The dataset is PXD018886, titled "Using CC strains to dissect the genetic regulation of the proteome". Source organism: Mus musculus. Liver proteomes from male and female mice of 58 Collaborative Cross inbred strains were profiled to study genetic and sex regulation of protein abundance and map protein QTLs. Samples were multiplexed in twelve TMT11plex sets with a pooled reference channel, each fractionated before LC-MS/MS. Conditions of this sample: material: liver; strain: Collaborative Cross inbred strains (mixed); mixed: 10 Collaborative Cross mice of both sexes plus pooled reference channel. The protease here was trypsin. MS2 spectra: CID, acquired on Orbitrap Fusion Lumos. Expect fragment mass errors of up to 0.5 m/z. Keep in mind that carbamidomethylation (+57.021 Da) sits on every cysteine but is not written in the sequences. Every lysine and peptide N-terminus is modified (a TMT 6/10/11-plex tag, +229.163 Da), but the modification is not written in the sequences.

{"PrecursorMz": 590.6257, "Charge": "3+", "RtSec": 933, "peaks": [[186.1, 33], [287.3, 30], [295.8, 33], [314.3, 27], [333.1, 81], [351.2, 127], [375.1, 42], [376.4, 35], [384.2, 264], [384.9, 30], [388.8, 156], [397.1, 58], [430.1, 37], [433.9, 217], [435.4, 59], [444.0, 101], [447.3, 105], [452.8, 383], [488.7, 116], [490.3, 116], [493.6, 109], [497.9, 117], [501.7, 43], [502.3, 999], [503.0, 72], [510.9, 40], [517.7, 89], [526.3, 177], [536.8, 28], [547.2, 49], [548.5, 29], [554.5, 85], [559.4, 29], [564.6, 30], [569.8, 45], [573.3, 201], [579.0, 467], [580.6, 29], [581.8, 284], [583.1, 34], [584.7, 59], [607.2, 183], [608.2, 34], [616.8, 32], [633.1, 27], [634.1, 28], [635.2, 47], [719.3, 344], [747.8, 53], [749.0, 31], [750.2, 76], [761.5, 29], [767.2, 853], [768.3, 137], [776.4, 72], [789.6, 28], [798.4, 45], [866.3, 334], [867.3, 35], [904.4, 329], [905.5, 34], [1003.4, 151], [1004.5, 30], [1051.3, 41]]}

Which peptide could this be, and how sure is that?
FLTQGQVCCNGTR [0.99]

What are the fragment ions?
502.3 = b7^2, 767.2 = y6, 452.8 = b6^2, 719.3 = b4 or b10^2, 866.3 = y7, 904.4 = b6, 384.2 = y6^2, 433.9 = y7^2, 573.3 = b8-H2O^2 or b3-H2O, 607.2 = y5, 526.3 = y9^2, 388.8 = b5^2, 1003.4 = b7, 768.3 = y6 iso1, 497.9 = y8^2, 490.3 = b2, 488.7 = y8-H2O^2, 447.3 = y4, 517.7 = y9-NH3^2 or y9-H2O^2, 333.1 = y3, 750.2 = y6-NH3, 776.4 = b5, 747.8 = b11^2, 798.4 = b12^2, 1051.3 = y9, 430.1 = y4-NH3, 867.3 = y7 iso1, 905.5 = b6 iso1, 608.2 = y5 iso1, 1004.5 = b7 iso1

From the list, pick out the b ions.
b2, b5, b6, b7, b11 and b12.

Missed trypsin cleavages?
No missed cleavages.